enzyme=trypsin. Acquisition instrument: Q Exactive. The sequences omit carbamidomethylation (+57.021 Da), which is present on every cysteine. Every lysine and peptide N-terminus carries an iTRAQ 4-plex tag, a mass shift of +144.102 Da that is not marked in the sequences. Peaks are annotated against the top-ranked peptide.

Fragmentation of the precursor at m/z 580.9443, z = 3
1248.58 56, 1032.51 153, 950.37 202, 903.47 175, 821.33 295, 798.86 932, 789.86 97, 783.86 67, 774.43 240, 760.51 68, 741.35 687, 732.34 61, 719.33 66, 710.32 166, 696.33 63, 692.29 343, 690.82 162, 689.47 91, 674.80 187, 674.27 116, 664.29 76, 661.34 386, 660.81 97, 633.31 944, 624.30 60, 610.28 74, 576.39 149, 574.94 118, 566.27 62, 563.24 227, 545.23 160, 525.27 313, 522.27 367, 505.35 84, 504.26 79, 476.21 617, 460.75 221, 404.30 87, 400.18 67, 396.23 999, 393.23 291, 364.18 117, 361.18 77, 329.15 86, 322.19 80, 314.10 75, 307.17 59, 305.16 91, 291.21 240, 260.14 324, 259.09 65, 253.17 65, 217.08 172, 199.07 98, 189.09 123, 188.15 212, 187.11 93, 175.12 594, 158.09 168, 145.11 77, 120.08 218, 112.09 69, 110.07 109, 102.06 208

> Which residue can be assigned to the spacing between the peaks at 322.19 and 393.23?
They sit 71.04 apart, and that matches alanine (A) (residue mass 71.04).

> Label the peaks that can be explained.
y1 (175.12) | y2 (322.19) | y3 (393.23) | y4 (522.27) | y6²⁺ (396.23) | y7²⁺ (460.75) | y8²⁺ (525.27) | y10²⁺ (633.31) | y11²⁺ (690.82) | y12²⁺ (741.35) | b1 (260.14) | b2 (361.18) | b3 (476.21) | b4 (563.24) | b5 (692.29) | b6 (821.33) | b7 (950.37) | b9²⁺ (610.28) | b10²⁺ (674.80) | b11²⁺ (710.32) | b12²⁺ (783.86) | y1-NH3 (158.09) | y2-NH3 (305.16) | y4-H2O (504.26) | y5-NH3 (661.34) | y6-NH3 (774.43) | y7-NH3 (903.47) | y8-NH3 (1032.51) | y10-NH3 (1248.58) | y10-H2O²⁺ (624.30) | y12-H2O²⁺ (732.34) | b4-H2O (545.23) | b5-H2O (674.27) | a5 (664.29) | p-H2O³⁺ (574.94) | int TD-CO (189.09) | int TD-H2O (199.07) | int TD (217.08) | int EE (259.09) | E immonium (102.06) | R-NH3 immonium (112.09) | F immonium (120.08) | whole tag (145.11)

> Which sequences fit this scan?
DTDSEEEIREAFR
ID confidence: high, 99%

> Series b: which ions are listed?
b1, b2, b3, b4, b5, b6, b7, b9, b10, b11 and b12.